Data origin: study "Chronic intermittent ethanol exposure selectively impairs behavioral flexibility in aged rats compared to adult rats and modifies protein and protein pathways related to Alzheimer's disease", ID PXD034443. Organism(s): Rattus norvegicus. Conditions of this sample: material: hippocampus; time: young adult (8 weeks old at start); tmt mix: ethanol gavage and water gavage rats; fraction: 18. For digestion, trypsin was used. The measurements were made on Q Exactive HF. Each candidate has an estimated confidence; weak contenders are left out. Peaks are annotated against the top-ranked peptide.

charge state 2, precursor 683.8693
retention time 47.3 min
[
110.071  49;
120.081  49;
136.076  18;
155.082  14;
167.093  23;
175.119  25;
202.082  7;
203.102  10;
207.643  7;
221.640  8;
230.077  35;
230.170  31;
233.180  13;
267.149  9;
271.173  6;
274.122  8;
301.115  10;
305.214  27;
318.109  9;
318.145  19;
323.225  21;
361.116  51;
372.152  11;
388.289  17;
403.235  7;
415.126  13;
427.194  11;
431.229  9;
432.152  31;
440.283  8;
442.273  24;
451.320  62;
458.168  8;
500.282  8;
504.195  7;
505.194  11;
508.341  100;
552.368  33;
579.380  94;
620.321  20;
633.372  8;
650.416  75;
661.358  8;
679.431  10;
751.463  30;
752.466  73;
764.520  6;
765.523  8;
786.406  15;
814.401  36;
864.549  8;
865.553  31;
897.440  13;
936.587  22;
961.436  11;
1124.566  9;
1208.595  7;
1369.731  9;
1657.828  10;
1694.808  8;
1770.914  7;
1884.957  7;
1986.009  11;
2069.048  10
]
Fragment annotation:
- 451.320: y1 +K[+304.2071]
- 508.341: y2 +G
- 579.380: y3 +A
- 650.416: y4 +A
- 751.463: y5 +T
- 864.549: y6 +L
- 230.077: b2 +ND
- 361.116: b3 +M
- 432.152: b4 +A
- 415.126: b4-17
- 202.082: a2
- 274.122: int MAA
- 318.109: int DMA
- 305.214: tag ion
First choice: NDMAALTAAGK[+304.2071] [99%]
PTMs: a TMTpro tag on K11
Molecular formula: C51[13C]7H100N14[15N]2O19S
Monoisotopic mass: 1365.7247 Da
Mass error: -0.5 ppm
Matched intensity: 40%
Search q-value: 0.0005
Neutral mass: 1365.724 Da
Stretches of unproven order: N1-D2